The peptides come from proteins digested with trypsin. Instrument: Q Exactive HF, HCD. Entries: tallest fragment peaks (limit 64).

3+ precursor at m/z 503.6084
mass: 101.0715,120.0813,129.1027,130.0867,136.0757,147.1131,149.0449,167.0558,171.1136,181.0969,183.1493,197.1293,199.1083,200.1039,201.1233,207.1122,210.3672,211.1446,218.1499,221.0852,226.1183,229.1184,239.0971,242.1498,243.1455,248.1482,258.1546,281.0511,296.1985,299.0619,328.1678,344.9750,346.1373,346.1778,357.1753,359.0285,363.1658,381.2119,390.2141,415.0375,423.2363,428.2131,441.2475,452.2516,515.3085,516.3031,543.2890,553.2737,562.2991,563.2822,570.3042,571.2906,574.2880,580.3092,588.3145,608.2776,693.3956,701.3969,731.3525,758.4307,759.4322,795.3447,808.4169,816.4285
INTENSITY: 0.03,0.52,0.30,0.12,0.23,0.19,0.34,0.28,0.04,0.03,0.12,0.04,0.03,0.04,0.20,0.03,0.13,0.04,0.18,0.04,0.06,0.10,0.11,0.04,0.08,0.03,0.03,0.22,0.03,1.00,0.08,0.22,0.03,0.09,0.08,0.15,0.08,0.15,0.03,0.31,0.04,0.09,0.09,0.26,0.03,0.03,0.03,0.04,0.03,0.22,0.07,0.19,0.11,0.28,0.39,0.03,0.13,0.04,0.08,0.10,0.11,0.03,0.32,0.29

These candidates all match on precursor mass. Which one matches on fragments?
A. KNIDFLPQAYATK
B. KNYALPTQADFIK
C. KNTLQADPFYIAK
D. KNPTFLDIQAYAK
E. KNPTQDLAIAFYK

KNPTFLDIQAYAK, choice D.

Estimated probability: 99%
Annotated peaks: 101.0715 [imm Q], 120.0813 [imm F], 129.1027 [y1-H2O], 130.0867 [y1-NH3], 136.0757 [imm Y], 147.1131 [y1], 171.1136 [int(PT-CO)], 181.0969 [int(PT-H2O)], 199.1083 [int(PT)], 200.1039 [int(QA)], 201.1233 [y2-NH3], 218.1499 [y2], 226.1183 [b2-NH3], 229.1184 [int(LD)], 242.1498 [int(IQ)], 243.1455 [b2], 328.1678 [int(PTF-H2O)], 346.1778 [int(PTF)], 357.1753 [int(DIQ)], 363.1658 [int(QAY)], 381.2119 [y3], 423.2363 [b4-H2O], 428.2131 [int(DIQA)], 441.2475 [b4], 452.2516 [y4], 563.2822 [y5-NH3], 570.3042 [b5-H2O], 571.2906 [b5-NH3], 574.2880 [int(PTFLD)], 580.3092 [y5], 588.3145 [b5], 693.3956 [y6], 701.3969 [b6], 808.4169 [y7], 816.4285 [b7]